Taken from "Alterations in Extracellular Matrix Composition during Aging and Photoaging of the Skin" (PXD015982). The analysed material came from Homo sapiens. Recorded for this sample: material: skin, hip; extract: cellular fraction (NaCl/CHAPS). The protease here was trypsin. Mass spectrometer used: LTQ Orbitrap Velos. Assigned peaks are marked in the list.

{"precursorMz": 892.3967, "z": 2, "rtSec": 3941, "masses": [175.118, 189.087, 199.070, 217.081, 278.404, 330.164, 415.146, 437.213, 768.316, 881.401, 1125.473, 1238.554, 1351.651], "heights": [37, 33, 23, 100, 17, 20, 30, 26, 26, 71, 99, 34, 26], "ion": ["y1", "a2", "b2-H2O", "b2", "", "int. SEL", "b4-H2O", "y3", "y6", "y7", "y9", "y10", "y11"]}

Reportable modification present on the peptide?
No.

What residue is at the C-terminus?
Residue: arginine (R).

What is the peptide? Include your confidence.
1) SESELIDELSEDFDR - confident

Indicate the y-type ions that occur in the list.
y1, y3, y6, y7, y9, y10 and y11.

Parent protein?
Calpastatin (CAST, P20810), residues 364 to 378.